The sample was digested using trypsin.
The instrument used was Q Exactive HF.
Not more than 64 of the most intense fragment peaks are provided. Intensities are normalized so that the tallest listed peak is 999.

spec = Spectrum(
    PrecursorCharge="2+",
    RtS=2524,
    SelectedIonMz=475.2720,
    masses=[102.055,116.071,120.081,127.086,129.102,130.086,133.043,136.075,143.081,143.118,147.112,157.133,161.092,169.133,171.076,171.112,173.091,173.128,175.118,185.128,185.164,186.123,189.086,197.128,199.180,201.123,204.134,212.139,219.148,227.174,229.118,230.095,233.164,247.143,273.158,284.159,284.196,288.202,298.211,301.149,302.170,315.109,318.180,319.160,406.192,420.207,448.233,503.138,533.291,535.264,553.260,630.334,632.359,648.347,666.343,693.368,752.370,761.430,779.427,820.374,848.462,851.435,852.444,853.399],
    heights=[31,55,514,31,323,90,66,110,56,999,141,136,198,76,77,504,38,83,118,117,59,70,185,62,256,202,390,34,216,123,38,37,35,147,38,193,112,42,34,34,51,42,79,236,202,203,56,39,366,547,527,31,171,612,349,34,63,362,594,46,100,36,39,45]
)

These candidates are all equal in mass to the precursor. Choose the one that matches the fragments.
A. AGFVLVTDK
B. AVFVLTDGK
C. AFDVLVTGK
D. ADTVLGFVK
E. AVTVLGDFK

B, i.e. AVFVLTDGK. Count of matched b and y ions: 1 for A, 9 for B, 2 for C, 1 for D and 3 for E.

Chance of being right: 0.99
Marked peaks:
imm(F): 120.081
y1-H2O: 129.102
y1-NH3: 130.086
a2: 143.118
y1: 147.112
b2: 171.112
y2-H2O: 186.123
y2: 204.134
internal-VF-CO: 219.148
internal-VF: 247.143
y3-H2O: 301.149
b3: 318.180
y3: 319.160
y4: 420.207
y5: 533.291
y6: 632.359
y7: 779.427